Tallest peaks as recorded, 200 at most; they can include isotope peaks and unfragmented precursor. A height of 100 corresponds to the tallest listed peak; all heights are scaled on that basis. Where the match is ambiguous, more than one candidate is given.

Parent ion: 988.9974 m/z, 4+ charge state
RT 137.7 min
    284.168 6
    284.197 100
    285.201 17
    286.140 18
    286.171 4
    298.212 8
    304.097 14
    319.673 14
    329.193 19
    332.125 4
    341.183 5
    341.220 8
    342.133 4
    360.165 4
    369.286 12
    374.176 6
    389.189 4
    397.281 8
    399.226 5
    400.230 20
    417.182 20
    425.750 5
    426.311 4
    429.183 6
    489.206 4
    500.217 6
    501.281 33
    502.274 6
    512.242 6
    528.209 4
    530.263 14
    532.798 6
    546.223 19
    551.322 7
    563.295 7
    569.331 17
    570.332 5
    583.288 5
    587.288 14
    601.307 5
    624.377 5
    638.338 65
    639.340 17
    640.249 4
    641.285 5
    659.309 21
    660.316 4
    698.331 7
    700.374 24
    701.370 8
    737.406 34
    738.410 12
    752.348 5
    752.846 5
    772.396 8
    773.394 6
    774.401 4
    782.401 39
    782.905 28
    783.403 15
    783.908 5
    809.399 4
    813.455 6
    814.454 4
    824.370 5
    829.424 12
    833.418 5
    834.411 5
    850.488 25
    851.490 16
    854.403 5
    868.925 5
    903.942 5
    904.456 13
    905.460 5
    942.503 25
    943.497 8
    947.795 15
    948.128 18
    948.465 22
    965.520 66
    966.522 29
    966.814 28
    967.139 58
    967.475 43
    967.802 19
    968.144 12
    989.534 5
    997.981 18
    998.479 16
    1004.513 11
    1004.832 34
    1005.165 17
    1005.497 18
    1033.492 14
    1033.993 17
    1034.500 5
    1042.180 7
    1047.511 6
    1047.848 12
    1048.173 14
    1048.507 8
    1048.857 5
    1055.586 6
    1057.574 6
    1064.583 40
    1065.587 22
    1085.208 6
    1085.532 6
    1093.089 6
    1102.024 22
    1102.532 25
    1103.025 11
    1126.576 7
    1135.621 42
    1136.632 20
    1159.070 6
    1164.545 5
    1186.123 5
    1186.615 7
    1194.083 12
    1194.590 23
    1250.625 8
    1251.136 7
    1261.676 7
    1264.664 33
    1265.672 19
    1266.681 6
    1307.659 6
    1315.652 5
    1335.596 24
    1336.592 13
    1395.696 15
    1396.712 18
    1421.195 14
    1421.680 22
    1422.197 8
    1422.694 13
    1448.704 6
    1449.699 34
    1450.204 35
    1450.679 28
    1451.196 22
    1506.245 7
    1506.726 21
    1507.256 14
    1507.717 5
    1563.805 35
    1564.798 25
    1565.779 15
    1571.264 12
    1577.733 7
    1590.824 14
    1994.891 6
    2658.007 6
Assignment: VAILGDMLELGPDEIALHAGMAGDPAMEAVDLVHTAGPR
Certainty: very high
Precursor error: +1.8 ppm | Observed mass: 3951.960 Da | Residues whose order the peaks leave open: V1-I3, G5-D6, P12-E14, A16-L17, G20-M21, A22-D24, P25-A26, G37-R39
Ions assigned: 284.197 [b3], 965.520 [y9], 638.338 [y6], 1135.621 [y11], 1064.583 [y10], 782.401 [y15^2], 1450.204 [y29^2 13C], 1563.805 [y15], 737.406 [y7], 1449.699 [y29^2], 501.281 [y5], 1264.664 [y12], 966.522 [y9 13C], 782.905 [y15^2 13C], 942.503 [b9], 1102.532 [y22^2 13C], 1564.798 [y15 13C], 850.488 [y8], 700.374 [b7], 1194.590 [y24^2 13C], 1065.587 [y10 13C], 948.465 [y28^3 13C2], 1102.024 [y22^2], 1136.632 [y11 13C], 400.230 [y4], 417.182 [int LGDM], 1265.672 [y12 13C], 329.193 [y3], 286.140 [int LGD], 997.981 [y20^2], 948.128 [y28^3 13C], 569.331 [b6], 1033.993 [y21^2 13C], 285.201 [b3 13C], 639.340 [int PDEIAL], 851.490 [y8 13C], 998.479 [y20^2 13C], 783.403 [y15^2 13C2], 947.795 [y28^3], 1395.696 [y13], 1033.492 [y21^2], 319.673 [y6^2], 1421.195 [y28^2], 1048.173 [y31^3 13C2], 304.097 [int GDM], 1047.848 [y31^3 13C], 1194.083 [y24^2], 738.410 [y7 13C], 369.286 [a4], 1103.025 [y22^2 13C2], 397.281 [b4], 1250.625 [y25^2], 298.212 [int AIL], 1048.507 [y31^3 13C3], 551.322 [b6-H2O], 1506.245 [y30^2], 1251.136 [y25^2 13C], 500.217 [int PAMEA], 429.183 [int PAME], 813.455 [b8], 532.798 [y10^2], 1047.511 [y31^3], 284.168 [y8^3], 1055.586 [b10], 374.176 [int MLE], 1266.681 [y12 13C2], 1085.208 [y32^3], 903.942 [y18^2], 1034.500 [y21^2 13C2], 399.226 [int ILGD], 783.908 [y15^2 13C3], 570.332 [b6 13C], 425.750 [y8^2], 814.454 [b8 13C], 342.133 [int PDE], 332.125 [int AME]

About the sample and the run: Sample organism: Paracoccus denitrificans PD1222. The proteins were cleaved with trypsin. Instrument: Q Exactive.